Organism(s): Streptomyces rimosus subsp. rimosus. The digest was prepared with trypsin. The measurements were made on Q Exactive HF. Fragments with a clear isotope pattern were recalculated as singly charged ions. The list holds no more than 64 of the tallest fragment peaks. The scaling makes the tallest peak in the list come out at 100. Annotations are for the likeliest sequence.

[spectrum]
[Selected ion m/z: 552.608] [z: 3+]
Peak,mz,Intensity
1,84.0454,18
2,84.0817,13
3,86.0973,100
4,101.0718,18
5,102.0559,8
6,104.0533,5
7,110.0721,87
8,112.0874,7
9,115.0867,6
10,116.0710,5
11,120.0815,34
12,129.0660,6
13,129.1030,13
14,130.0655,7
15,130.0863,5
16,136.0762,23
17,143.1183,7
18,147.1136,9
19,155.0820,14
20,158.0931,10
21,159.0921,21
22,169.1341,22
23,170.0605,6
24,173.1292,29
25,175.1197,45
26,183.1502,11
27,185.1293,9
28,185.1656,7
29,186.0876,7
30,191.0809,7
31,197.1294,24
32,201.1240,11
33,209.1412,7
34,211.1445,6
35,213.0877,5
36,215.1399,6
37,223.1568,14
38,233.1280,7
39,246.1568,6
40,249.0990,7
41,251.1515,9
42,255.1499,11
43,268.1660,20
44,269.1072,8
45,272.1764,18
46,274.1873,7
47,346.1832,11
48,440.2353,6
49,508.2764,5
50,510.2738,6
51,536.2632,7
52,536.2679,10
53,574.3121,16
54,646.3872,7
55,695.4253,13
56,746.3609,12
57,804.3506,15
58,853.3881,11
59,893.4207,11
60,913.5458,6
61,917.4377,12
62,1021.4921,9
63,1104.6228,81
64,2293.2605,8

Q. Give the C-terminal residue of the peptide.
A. Arginine, written R.

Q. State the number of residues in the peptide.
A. Residues: 14.

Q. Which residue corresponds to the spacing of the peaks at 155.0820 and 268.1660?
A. gap=113.0840; residue=leucine or isoleucine (L/I); residue mass=113.0841

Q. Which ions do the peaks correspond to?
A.
immonium Q-NH3 84.0454
immonium L/I 86.0973
immonium Q 101.0718
immonium M 104.0533
immonium H 110.0721
immonium R-NH3 112.0874
immonium F 120.0815
immonium Y 136.0762
b2 155.0820
y1-NH3 158.0931
y1 175.1197
b3 268.1660
MH internal 269.1072
y2 274.1873
b5 536.2632
y4 574.3121
y6 746.3609
y7 893.4207
y8 1021.4921

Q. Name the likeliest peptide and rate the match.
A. PGLMHVQFGDYHVR
Assignment confidence: near certain, 99%

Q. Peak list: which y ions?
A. y1, y2, y4, y6, y7 and y8.